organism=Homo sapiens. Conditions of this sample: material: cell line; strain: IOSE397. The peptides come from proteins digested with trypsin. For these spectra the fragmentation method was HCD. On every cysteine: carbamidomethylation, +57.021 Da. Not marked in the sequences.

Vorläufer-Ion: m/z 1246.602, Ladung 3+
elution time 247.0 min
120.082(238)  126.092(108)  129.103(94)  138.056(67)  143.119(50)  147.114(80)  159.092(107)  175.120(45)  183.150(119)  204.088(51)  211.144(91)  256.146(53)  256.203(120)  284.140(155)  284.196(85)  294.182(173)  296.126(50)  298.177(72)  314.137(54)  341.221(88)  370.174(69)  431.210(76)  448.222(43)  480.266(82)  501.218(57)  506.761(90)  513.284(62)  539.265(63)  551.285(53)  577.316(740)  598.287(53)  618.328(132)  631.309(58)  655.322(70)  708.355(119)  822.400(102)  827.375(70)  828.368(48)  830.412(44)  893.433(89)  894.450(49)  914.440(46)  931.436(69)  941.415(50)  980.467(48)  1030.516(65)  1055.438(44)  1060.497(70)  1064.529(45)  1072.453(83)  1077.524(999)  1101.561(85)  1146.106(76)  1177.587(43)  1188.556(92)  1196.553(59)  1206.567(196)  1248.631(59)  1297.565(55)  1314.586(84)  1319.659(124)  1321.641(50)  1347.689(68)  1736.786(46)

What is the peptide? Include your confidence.
[Acetyl]-KIGYNPDTVAFVPISGWNGDNMLEPSANMPWFK
Confidence: very high

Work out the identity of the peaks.
120.082: Imm-F, 129.103: y1-H2O, 143.119: a1, 147.114: y1, 159.092: Imm-W, 183.150: int PI-CO, 211.144: int PI, 256.146: int PW-CO, 256.203: a2, 284.140: int PW, 284.196: b2, 294.182: y2, 296.126: int PDT-H2O, 298.177: int PIS, 314.137: int PDT, 341.221: b3, 370.174: int PSAN, 431.210: int PWF, 448.222: int IGYN, 480.266: y3, 501.218: int PSANM, 506.761: b9-H2O++, 539.265: y9++, 551.285: b10++, 577.316: y4, 618.328: b5, 631.309: int PDTVAF, 655.322: int PISGWN, 708.355: y5, 822.400: y6, 830.412: b7, 893.433: y7, 980.467: y8, 1030.516: b9, 1060.497: y9-NH3, 1077.524: y9, 1101.561: b10, 1188.556: y10-H2O, 1206.567: y10, 1248.631: b11, 1319.659: y11, 1347.689: b12, 1736.786: y15

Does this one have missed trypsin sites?
The peptide has 1, after K1.

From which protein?
Elongation factor 1-alpha 1 (EEF1A1, P68104), residues 180 to 212 (shared; other genes: 1).

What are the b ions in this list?
b2, b3, b5, b7, b9, b10, b11 and b12.